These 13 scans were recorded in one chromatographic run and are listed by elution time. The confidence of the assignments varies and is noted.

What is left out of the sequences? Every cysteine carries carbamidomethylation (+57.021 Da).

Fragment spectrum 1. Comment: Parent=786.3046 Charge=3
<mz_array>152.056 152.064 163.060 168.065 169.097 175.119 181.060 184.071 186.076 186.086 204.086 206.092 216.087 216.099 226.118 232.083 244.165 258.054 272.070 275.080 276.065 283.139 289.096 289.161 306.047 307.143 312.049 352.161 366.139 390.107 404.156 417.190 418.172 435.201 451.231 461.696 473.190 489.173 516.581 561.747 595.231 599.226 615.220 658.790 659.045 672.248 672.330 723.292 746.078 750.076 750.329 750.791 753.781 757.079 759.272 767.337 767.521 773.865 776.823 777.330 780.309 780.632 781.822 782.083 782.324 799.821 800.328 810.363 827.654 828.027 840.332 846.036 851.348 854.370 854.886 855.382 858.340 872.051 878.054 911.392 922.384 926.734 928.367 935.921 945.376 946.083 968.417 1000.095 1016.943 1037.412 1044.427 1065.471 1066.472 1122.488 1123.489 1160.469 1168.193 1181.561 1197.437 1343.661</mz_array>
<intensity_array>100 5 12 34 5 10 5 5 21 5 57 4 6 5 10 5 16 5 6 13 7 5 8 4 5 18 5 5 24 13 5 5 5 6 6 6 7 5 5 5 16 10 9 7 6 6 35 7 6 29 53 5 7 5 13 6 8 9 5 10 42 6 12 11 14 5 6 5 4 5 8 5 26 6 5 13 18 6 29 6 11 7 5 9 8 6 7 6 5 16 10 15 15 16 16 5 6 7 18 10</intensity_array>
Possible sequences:
1. NCDPQGSVSSQCDAAGQCQCK | 99%
Chemical formula: C87H141N31O38S4; Calculated mass: 2355.8937 Da; Precursor neutral mass: 2355.892 Da; Termini: one end was not made by the enzyme; Order not shown by the fragments: N1-C2, P4-Q5, G6-S7, S10-Q11, C20-K21
Peak annotations:
mz,ion
258.054,b2-NH3+
275.080,b2+
283.139,int(PQG)
307.143,y2+
390.107,b3+
417.190,y3-H2O+
418.172,y3-NH3+
435.201,y3+
461.696,y8++
595.231,y4+
599.226,y10++
615.220,b5+
723.292,y5+
759.272,b7+
780.309,y6+
780.632,prec-NH3+++
799.821,y14++
800.328,y14++ isotope
840.332,b8-H2O+
851.348,y7+
858.340,b8+
922.384,y8+
945.376,b9+
1037.412,y9+
1160.469,b11+
1197.437,y10+

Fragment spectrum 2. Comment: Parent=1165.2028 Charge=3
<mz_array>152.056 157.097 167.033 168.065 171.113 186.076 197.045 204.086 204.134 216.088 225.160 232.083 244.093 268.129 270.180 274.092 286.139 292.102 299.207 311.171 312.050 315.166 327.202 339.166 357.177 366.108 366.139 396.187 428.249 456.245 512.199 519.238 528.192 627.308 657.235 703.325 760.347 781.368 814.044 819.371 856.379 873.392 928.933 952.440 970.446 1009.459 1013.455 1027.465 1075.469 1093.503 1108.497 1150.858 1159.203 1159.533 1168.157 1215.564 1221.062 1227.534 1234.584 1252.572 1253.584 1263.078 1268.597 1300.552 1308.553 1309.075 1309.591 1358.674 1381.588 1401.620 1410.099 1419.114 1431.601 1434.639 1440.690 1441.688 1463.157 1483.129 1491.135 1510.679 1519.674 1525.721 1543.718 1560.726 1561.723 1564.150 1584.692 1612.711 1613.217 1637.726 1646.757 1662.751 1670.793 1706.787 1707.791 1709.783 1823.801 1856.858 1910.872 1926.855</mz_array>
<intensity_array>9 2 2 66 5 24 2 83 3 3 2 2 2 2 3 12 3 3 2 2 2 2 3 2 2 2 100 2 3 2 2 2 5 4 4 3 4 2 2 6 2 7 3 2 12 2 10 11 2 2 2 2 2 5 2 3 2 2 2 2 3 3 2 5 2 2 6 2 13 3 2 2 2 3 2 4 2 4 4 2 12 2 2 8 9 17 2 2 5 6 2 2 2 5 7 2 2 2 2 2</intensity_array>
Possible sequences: not identified
Precursor neutral mass: 3492.587 Da

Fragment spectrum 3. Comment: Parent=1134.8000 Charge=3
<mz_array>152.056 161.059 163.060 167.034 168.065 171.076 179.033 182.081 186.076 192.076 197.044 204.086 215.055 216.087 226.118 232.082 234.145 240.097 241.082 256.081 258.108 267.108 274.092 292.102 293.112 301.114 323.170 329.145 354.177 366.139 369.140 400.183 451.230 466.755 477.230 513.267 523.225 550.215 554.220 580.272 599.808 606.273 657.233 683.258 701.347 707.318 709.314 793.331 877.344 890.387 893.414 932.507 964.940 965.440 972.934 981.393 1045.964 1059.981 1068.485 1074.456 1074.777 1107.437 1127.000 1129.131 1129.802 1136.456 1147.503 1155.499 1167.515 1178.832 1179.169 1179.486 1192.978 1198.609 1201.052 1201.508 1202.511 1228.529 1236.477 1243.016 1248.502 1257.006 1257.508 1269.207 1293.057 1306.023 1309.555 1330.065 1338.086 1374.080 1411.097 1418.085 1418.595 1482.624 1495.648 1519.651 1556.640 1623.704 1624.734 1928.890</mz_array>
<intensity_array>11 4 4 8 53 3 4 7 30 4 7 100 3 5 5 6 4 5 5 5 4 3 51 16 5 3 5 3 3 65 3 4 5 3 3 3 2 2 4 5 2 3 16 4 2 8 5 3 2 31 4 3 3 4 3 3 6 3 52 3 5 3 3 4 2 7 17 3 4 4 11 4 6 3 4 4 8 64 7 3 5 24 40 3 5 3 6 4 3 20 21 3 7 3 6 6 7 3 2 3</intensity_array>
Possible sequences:
1. ASEEHEGHTEEPEAEEQAHEQQPPQQEEY | 90%
Chemical formula: C140H200N40O60; Calculated mass: 3401.3828 Da; Precursor neutral mass: 3401.378 Da; Termini: one end was not made by the enzyme; Order not shown by the fragments: A1-H5, G7-H8, T9-E10, P12-Q21, P24-Q25, Q26-E28
Peak annotations:
mz,ion
182.081,y1+
293.112,y2-H2O+
550.215,y4-H2O+
554.220,b5+
683.258,b6+
793.331,y6+
877.344,b8+
890.387,y7+
1107.437,b10+
1129.131,prec-NH3+++
1192.978,b21++
1236.477,b11+
1248.502,b22-NH3++
1257.006,b22++
1257.508,b22++ isotope
1418.085,b25++
1418.595,b25++ isotope

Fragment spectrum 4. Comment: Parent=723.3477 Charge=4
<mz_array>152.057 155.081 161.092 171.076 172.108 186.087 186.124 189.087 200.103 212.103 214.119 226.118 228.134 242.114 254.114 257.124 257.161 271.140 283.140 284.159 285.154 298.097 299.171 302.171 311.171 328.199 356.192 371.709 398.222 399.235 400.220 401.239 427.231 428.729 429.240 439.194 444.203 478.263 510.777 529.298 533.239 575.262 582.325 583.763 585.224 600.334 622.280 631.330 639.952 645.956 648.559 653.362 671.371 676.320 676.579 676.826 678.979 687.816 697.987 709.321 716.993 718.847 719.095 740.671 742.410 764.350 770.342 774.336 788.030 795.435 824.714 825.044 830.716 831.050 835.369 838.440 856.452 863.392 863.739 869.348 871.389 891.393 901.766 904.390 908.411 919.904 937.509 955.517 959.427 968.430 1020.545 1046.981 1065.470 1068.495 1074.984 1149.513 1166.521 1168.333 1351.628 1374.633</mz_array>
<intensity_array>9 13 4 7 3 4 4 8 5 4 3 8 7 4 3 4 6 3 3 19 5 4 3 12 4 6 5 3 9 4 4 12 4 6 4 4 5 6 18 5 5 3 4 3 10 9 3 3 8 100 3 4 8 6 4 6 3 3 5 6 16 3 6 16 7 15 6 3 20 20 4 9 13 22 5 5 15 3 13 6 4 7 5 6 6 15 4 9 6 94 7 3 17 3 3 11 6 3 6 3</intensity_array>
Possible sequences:
1. TSIVQAAAGGVPGGGSNN[Deamidated]GKTPVCHQCHK | 85%
2. TSIVQAAAGGVPGGGSN[Deamidated]NGKTPVCHQCHK | 10%
Too few site-determining ions to place the modification firmly.
Chemical formula: C118H192N40O41S2; Calculated mass: 2889.3610 Da; Precursor neutral mass: 2889.362 Da; Order not shown by the fragments: T1-S2, G14-N18, G19-K20, P22-V23, H25-Q26, C27-K29
Peak annotations (best match):
mz,ion
155.081,int(PG)
161.092,a2+
171.076,b2-H2O+
172.108,int(QA-CO)
186.087,int(AGG)
186.124,int(GK)
189.087,b2+
200.103,int(QA)
212.103,int(PGG)
214.119,int(AAA)
228.134,int(VQ)
257.124,int(AAGG)
271.140,int(QAA)
284.159,b3-H2O+
285.154,int(AGGV)
298.097,int(CH)
299.171,int(VQA)
302.171,b3+
311.171,int(GGVP)
401.239,b4+
444.203,y3+
529.298,b5+
533.239,y8++
582.325,b6-H2O+
583.763,y9++
600.334,b6+
622.280,int(PVCHQ)
645.956,y18+++
653.362,b7-H2O+
671.371,b7+
676.320,y11++
676.826,y11++ isotope
678.979,y19+++
697.987,y20+++
709.321,y5+
716.993,y21+++
718.847,prec-H2O++++
719.095,prec-NH3++++
740.671,y22+++
742.410,b8+
764.350,y23+++
788.030,y24+++
830.716,y25+++
831.050,y25+++ isotope
838.440,b10-H2O+
856.452,b10+
863.739,y26+++
869.348,y6+
891.393,y16++
919.904,y17++
937.509,b11-H2O+
955.517,b11+
959.427,y18-H2O++
1065.470,y8+
1074.984,y21++
1166.521,y9+
1351.628,y11+

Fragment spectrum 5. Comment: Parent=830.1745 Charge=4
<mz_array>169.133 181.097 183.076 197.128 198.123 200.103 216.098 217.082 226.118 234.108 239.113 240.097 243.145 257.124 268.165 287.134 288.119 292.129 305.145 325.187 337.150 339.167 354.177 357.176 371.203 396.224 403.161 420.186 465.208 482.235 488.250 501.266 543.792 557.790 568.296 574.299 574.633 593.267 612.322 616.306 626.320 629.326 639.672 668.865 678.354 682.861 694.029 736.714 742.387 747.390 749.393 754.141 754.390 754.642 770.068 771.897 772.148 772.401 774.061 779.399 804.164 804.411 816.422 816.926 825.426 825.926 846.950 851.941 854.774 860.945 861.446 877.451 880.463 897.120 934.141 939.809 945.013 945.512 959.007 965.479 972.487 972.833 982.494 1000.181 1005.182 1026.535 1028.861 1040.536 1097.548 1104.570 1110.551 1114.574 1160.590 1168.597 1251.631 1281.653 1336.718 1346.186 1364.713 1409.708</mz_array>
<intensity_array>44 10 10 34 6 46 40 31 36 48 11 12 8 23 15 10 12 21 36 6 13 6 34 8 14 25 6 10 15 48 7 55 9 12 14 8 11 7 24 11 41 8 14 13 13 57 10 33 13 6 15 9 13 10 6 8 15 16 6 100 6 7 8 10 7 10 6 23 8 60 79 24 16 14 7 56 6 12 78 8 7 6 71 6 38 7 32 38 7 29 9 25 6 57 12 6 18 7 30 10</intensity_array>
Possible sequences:
1. RPLEQQQPHHIPTSAPVYQQPQQQPVAQS | 99%
Chemical formula: C145H225N45O45; Calculated mass: 3316.6701 Da; Precursor neutral mass: 3316.669 Da; Termini: one end was not made by the enzyme; Order not shown by the fragments: R1-Q7, P8-H9, P12-S14, P16-V17, P21-Q23, P25-V26, Q28-S29
Peak annotations:
mz,ion
169.133,int(PV-CO)
197.128,int(PV)
198.123,int(QP-CO)
200.103,int(AQ)
216.098,y2-H2O+
217.082,y2-NH3+
226.118,int(QP)
234.108,y2+
257.124,int(QQ)
268.165,int(APV)
287.134,y3-H2O+
288.119,y3-NH3+
292.129,int(YQ)
305.145,y3+
325.187,int(QPV)
354.177,int(QQP)
357.176,int(PTSA)
396.224,int(QPVA)
420.186,int(YQQ)
482.235,int(QQQP)
488.250,int(PVYQ)
501.266,y5+
557.790,b9++
574.299,b15+++
574.633,b15+++ isotope
616.306,int(PVYQQ)
626.320,b10++
629.326,y6+
639.672,b17+++
678.354,int(PQQQPV)
682.861,b11++
694.029,b18+++
736.714,b19+++
779.399,b20+++
816.422,b14-H2O++
816.926,b14-H2O++ isotope
825.426,b14++
825.926,b14++ isotope
851.941,b15-H2O++
860.945,b15++
861.446,b15++ isotope
880.463,b7+
897.120,b23+++
939.809,b24+++
959.007,b17++
982.494,y9+
1005.182,b26+++
1028.861,b27+++
1040.536,b18++
1097.548,b9-NH3+
1104.570,b19++
1110.551,y10+
1114.574,b9+
1168.597,b20++
1251.631,b10+
1336.718,a11+
1364.713,b11+

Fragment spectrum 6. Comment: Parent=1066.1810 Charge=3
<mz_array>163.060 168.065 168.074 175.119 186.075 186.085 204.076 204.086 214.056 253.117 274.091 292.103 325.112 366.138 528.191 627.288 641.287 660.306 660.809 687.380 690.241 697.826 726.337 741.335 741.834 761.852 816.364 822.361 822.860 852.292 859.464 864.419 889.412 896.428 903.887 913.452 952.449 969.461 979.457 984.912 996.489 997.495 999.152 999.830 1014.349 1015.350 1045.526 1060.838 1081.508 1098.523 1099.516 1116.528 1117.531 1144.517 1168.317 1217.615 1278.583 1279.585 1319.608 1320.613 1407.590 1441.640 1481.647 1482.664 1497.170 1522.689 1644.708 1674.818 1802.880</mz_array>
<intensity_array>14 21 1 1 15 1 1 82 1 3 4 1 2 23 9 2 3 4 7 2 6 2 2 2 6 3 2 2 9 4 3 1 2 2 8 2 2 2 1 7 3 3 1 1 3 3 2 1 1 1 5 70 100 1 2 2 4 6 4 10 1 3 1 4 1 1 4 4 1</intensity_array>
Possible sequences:
1. SDSRPAMAPGSSHLGAPASTTTAADATPSGSLAR | 90%
Chemical formula: C130H214N42O50S; Calculated mass: 3195.5215 Da; Precursor neutral mass: 3195.521 Da; Termini: one end was not made by the enzyme; Order not shown by the fragments: S1-A8, P9-S12, P17-S19, T22-A23, A24-D25, A26-T27, P28-A33
Peak annotations:
mz,ion
175.119,y1+
641.287,b13++
687.380,y7+
697.826,b14++
726.337,b15++
761.852,b16++
816.364,b8+
859.464,y9+
864.419,y19-H2O++
889.412,b19++
952.449,b10-H2O+
1045.526,y11+
1144.517,b12+
1217.615,y13+
1522.689,b16+
1674.818,y18+
1802.880,y20+

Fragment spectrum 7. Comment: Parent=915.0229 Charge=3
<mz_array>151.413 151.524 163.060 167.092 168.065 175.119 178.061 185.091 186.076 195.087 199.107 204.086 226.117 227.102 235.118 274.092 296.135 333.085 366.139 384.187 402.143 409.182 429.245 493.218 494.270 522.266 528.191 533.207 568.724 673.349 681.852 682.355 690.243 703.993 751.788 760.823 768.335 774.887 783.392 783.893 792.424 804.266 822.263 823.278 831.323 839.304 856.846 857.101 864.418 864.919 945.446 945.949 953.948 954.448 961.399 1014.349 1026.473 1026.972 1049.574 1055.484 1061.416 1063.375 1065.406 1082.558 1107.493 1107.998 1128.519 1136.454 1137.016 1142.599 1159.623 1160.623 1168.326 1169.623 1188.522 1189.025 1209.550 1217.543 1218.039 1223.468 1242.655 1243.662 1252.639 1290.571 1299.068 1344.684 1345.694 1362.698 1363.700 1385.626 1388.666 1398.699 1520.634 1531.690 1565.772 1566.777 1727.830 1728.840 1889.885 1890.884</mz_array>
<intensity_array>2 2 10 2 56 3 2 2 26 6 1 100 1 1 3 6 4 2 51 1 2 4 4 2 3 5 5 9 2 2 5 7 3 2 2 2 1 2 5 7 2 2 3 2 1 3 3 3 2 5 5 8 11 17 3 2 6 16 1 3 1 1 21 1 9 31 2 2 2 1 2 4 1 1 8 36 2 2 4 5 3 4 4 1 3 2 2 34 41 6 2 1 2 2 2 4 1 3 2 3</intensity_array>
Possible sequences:
1. ELCGDSCPGSCPSLSAPEGCESACR | 90%
Chemical formula: C104H167N33O44S5; Calculated mass: 2742.0448 Da; Precursor neutral mass: 2742.047 Da; Termini: one end was not made by the enzyme; Order not shown by the fragments: E1-C7, P8-S10, P12-L14, P17-E18, G19-E21, S22-C24
Peak annotations:
mz,ion
175.119,y1+
195.087,y3-NH3++
493.218,y4+
533.207,y9++
568.724,y10++
760.823,y14++
804.266,b7-H2O+
822.263,b7+
839.304,y7+
961.399,y18++
1063.375,b10+
1065.406,y9+
1136.454,y10+
1223.468,y11+
1520.634,y14+

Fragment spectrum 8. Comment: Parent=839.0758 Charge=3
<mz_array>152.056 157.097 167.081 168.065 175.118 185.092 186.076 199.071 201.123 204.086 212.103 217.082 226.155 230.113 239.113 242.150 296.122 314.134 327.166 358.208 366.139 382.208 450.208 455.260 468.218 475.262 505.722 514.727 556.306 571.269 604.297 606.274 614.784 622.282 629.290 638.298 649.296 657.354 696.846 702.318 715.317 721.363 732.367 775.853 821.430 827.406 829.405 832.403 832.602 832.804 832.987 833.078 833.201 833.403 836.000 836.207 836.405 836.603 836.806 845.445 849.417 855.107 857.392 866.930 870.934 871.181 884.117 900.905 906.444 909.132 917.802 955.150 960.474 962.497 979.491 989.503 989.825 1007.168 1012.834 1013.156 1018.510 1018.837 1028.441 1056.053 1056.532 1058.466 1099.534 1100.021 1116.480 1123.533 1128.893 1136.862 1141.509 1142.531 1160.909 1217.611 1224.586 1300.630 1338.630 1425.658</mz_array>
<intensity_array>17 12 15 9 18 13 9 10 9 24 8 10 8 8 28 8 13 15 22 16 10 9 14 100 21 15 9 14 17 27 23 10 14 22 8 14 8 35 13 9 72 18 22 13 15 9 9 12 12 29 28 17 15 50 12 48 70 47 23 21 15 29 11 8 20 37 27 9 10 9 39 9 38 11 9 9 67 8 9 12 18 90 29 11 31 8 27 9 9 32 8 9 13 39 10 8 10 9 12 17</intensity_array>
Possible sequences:
1. THTQPGVQLQSNTYDLQESNVR | 99%
Chemical formula: C105H167N33O39; Calculated mass: 2514.2099 Da; Precursor neutral mass: 2514.206 Da; Termini: one end was not made by the enzyme; Order not shown by the fragments: T1-H2, T3-Q4, P5-G6, S19-V21
Peak annotations:
mz,ion
175.118,y1+
239.113,b2+
327.166,int(TQP)
382.208,int(QPGV)
450.208,b4-H2O+
468.218,b4+
475.262,y4+
604.297,y5+
622.282,b6+
696.846,b13++
721.363,b7+
732.367,y6+
832.403,b8-NH3+
833.078,prec-H2O+++
833.403,prec-NH3+++
845.445,y7+
849.417,b8+
960.474,y8+
962.497,b9+
1123.533,y9+
1224.586,y10+
1338.630,y11+
1425.658,y12+

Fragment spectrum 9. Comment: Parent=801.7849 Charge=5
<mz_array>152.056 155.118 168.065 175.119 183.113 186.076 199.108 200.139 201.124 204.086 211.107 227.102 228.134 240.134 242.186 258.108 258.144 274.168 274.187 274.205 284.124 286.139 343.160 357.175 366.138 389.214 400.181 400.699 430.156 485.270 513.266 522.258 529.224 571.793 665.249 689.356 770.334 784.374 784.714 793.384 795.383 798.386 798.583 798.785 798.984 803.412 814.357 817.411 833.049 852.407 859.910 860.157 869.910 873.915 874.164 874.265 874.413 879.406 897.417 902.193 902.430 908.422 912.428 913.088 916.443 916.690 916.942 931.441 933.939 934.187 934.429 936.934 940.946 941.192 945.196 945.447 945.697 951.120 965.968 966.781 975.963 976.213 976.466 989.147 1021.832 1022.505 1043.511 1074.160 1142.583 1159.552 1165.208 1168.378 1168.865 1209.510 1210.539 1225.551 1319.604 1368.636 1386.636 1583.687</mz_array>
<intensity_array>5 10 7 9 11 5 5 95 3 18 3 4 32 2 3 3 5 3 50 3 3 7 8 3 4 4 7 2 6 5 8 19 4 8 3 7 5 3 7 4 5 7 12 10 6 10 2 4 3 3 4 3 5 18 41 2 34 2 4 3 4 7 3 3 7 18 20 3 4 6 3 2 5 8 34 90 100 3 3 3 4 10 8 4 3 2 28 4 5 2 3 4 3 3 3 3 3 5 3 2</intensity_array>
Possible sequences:
1. NIDGIGDQEVIKPEN[Deamidated]GEHQDSTLKEDVPEQGKDDVR | 50%
2. NIDGIGDQ[Deamidated]EVIKPENGEHQDSTLKEDVPEQGKDDVR | 10%
Too few site-determining ions to place the modification firmly.
Precursor neutral mass: 4003.888 Da
Peak annotations (best match):
mz,ion
175.119,y1+
200.139,a2+
211.107,b2-NH3+
228.134,b2+
274.187,y2+
286.139,int(IDG)
343.160,b3+
357.175,int(QEV)
389.214,y3+
400.181,b4+
400.699,y7-NH3++
430.156,int(GDQE)
485.270,a5+
513.266,b5+
522.258,y9++
571.793,y10++
665.249,int(PEN[Deamidated]GEH)
689.356,y6+
798.386,prec-NH3^5
798.583,prec-NH3^5 isotope
798.785,prec-NH3^5 2nd isotope
798.984,prec-NH3^5 3rd isotope
817.411,y7+
833.049,y22+++
908.422,y24+++
951.120,y25+++
965.968,y17++
1021.832,y27+++
1043.511,y9+
1142.583,y10+
1368.636,y12-H2O+
1386.636,y12+

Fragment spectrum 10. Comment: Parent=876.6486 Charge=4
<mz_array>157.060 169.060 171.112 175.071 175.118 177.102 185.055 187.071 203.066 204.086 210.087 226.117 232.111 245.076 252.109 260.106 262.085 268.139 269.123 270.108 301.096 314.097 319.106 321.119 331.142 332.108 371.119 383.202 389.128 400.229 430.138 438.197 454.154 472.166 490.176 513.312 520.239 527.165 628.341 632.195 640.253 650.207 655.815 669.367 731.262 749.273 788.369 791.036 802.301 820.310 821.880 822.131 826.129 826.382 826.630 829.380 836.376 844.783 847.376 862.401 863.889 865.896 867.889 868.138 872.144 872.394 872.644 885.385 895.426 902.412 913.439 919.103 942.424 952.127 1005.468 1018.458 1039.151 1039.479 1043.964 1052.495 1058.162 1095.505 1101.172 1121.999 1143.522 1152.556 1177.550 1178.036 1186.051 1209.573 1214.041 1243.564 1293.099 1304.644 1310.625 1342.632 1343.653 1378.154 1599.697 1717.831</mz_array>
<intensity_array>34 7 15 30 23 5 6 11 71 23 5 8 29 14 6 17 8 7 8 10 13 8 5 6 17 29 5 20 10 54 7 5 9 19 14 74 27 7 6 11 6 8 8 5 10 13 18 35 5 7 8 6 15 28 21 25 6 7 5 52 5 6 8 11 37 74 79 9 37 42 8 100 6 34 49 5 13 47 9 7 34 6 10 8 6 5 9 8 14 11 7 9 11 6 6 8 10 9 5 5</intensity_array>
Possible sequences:
1. SDEGTCVAVVDQRPINYCETGLHNCDIPQR | 99%
Chemical formula: C143H227N45O52S3; Calculated mass: 3502.5664 Da; Precursor neutral mass: 3502.565 Da; Termini: one end was not made by the enzyme; Order not shown by the fragments: S1-D2, Q12-R13, P14-Y17, C18-E19, P28-Q29
Peak annotations:
mz,ion
169.060,int(EG-H2O)
171.112,int(VA)
175.071,a2+
175.118,y1+
185.055,b2-H2O+
187.071,int(EG)
203.066,b2+
226.117,int(PQ)
232.111,int(CV-CO)
245.076,int(DE)
252.109,int(HN)
260.106,int(CV)
262.085,int(TC)
301.096,int(GTC-H2O)
314.097,b3-H2O+
319.106,int(GTC)
331.142,int(CVA)
332.108,b3+
371.119,b4-H2O+
383.202,y3-NH3+
389.128,b4+
400.229,y3+
472.166,b5-H2O+
490.176,b5+
513.312,y4+
520.239,y8++
527.165,int(HNCD)
628.341,y5+
632.195,b6-H2O+
650.207,b6+
655.815,y11++
731.262,b7-H2O+
749.273,b7+
788.369,y6+
791.036,y19+++
802.301,b8-H2O+
820.310,b8+
826.129,y28++++
826.382,y28++++ isotope
826.630,y28++++ 2nd isotope
829.380,y20+++
862.401,y21+++
872.144,prec-H2O++++
872.394,prec-NH3++++
872.644,prec-NH3++++ isotope
885.385,y7-NH3+
895.426,y22+++
902.412,y7+
919.103,y23+++
952.127,y24+++
1005.468,y25+++
1039.151,y26+++
1039.479,y8+
1043.964,y17++
1058.162,y27+++
1101.172,y28+++
1152.556,y9+
1186.051,y19++
1209.573,y10+
1243.564,y20++
1293.099,y21++
1310.625,y11+
1342.632,y22++
1378.154,y23++
1599.697,y13+

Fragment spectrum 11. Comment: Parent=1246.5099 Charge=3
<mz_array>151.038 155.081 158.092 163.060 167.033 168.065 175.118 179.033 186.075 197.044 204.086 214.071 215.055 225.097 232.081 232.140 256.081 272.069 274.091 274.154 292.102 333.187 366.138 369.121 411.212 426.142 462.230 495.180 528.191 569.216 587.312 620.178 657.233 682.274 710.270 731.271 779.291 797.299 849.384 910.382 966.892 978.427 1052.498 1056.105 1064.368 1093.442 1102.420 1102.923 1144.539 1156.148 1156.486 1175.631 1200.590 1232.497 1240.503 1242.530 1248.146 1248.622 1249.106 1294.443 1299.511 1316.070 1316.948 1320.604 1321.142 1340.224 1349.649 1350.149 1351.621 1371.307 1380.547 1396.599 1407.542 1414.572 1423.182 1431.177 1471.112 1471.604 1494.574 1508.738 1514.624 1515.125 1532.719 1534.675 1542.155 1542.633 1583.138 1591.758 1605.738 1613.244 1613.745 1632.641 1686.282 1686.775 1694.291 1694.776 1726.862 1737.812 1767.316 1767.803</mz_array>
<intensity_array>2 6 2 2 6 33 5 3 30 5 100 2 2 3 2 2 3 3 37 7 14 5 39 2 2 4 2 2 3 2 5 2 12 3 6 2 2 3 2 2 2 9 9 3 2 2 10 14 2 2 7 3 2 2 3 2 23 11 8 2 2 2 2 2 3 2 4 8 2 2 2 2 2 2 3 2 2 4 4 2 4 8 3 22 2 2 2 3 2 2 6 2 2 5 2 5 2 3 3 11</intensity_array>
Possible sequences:
1. CQ[Ammonia-loss]PGFHSLTEAGCRPCSCDPSGSIDECNIETGR | 75%
Precursor neutral mass: 3736.508 Da
Peak annotations:
mz,ion
158.092,y1-NH3+
175.118,y1+
232.140,y2+
272.069,b2+
333.187,y3+
369.121,b3+
426.142,b4+
462.230,y4+
682.274,a6+
710.270,b6+
779.291,b7-H2O+
797.299,b7+
849.384,y7+
910.382,b8+
978.427,y8+
1102.420,b19++
1102.923,b19++ isotope
1156.148,y31+++
1156.486,y31+++ isotope
1240.503,prec-H2O+++
1299.511,y23++
1380.547,b25++
1414.572,y25++
1471.112,y26++
1471.604,y26++ isotope
1514.624,y27++
1515.125,y27++ isotope
1534.675,y14+
1583.138,y28++

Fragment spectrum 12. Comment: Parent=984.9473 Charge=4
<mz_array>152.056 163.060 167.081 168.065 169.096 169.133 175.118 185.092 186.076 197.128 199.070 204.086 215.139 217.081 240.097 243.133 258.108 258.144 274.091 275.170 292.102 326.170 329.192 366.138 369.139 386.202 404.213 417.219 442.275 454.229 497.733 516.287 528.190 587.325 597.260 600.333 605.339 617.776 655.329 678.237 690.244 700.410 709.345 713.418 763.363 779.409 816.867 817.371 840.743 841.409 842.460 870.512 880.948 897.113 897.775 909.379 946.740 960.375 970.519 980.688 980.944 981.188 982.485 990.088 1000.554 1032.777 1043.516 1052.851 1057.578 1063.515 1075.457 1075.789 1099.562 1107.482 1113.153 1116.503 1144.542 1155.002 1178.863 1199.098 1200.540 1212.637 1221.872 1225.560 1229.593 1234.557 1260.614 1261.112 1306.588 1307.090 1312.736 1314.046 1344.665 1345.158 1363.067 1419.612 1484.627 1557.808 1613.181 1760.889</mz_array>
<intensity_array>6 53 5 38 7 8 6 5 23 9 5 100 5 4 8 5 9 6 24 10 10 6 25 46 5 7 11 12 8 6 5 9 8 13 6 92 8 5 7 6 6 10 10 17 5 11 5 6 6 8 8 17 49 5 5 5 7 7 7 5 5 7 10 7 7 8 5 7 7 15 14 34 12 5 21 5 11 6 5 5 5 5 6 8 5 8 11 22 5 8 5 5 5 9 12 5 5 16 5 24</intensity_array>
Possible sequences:
1. LKN[Deamidated]GFPHPEPDCNPSEAASEESNSEIEQEIPVEQK | 35%
2. LKNGFPHPEPDCN[Deamidated]PSEAASEESNSEIEQEIPVEQK | 10%
3. LKNGFPHPEPDCNPSEAASEESN[Deamidated]SEIEQEIPVEQK | 10%
Too few site-determining ions to place the modification firmly.
Precursor neutral mass: 3935.760 Da
Peak annotations (best match):
mz,ion
258.144,y2-NH3+
275.170,y2+
326.170,int(PVE)
386.202,y3-H2O+
404.213,y3+
454.229,int(PVEQ)
600.333,y5+
713.418,y6+
842.460,y7+
946.740,b26+++
970.519,y8+
980.688,prec-NH3++++
980.944,prec-NH3++++ isotope
981.188,prec-NH3++++ 2nd isotope
1075.457,b29+++
1075.789,b29+++ isotope
1099.562,y9+
1113.153,b30+++
1212.637,y10+
1363.067,b25++
1419.612,b26++

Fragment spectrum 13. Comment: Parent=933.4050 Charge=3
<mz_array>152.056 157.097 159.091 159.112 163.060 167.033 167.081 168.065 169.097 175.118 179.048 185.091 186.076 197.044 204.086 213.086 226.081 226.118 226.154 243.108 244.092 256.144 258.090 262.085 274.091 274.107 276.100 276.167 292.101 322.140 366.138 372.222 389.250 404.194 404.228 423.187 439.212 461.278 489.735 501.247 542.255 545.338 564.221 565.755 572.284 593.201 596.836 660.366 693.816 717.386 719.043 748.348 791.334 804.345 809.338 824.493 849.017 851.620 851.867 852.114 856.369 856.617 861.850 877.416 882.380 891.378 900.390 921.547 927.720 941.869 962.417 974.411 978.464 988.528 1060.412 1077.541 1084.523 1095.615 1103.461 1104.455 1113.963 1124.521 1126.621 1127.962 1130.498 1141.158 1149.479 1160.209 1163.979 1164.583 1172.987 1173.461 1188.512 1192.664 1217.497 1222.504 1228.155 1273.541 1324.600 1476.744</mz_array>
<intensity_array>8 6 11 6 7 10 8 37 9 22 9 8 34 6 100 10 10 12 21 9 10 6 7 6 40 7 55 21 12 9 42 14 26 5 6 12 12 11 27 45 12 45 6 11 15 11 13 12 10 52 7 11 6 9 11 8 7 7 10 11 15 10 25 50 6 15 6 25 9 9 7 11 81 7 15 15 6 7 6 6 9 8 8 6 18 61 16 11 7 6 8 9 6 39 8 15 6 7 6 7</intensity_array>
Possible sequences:
1. TGYTPDITGTSCVDLNECNQAPKPC | 90%
Chemical formula: C114H180N32O44S3; Calculated mass: 2797.1993 Da; Precursor neutral mass: 2797.193 Da; Termini: one end was not made by the enzyme; Order not shown by the fragments: T1-Y3, P5-I7, T8-L15, C18-Q20
Peak annotations:
mz,ion
179.048,y1+
258.090,y2-H2O+
276.100,y2+
322.140,b3+
404.194,y3+
423.187,b4+
501.247,y4+
572.284,y5+
748.348,b7+
927.720,prec-NH3+++
974.411,y8+
1103.461,y9+
1104.455,y9+ isotope
1188.512,y21++
1217.497,y10+

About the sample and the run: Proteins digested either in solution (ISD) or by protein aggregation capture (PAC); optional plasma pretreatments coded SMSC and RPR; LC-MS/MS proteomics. Proteolysis was carried out with trypsin. Frag. method: HCD.